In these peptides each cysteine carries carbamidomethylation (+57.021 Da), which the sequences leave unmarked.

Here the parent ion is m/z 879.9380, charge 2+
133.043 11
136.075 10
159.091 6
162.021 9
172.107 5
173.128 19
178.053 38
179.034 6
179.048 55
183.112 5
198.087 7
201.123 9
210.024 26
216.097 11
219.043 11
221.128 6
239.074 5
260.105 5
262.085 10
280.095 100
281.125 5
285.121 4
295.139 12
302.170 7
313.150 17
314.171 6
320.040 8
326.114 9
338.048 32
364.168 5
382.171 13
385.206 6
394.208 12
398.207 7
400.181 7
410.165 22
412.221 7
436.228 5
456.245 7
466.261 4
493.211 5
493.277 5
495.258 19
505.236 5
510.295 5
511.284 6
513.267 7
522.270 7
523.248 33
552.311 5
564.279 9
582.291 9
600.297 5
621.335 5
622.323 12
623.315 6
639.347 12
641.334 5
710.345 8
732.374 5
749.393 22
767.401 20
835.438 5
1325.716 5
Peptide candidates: {"QSGPGLVQPSQSLSITC": 0.90}
Modifications: only the fixed ones
Elemental formula: C73H123N21O27S
Precursor error: -0.2 ppm
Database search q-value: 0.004
Neutral mass: 1757.861 Da
Peptide ends: one end was not made by the enzyme
Order not fixed by the main ion series: Q1-S2, G3-V7, P9-I15
Peak identities: 179.048 [y1 +C], 280.095 [y2 +T], 216.097 [b2 +QS], 639.347 [b7], 767.401 [b8 +Q], 262.085 [y2-H2O], 198.087 [b2-H2O], 410.165 [b5-NH3], 522.270 [b6-H2O], 523.248 [b6-NH3], 621.335 [b7-H2O], 622.323 [b7-NH3], 749.393 [b8-H2O], 173.128 [int(SL-CO)], 183.112 [int(SL-H2O)], 201.123 [int(SL)], 295.139 [int(QPS-H2O)], 302.170 [int(SIT)], 313.150 [int(QPS)], 400.181 [int(PSQS)], 412.221 [int(VQPS)], 513.267 [int(PSQSL)], 600.297 [int(PSQSLS)], 133.043 [imm(C(cam))]

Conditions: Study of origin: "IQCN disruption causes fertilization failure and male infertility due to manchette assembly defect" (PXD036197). The sample comes from Mus musculus. Peptides were produced with trypsin as the protease. MS instrument: Q Exactive HF. These are deconvoluted peaks, so an ion of higher charge, the precursor included, can appear at its 1+ m/z.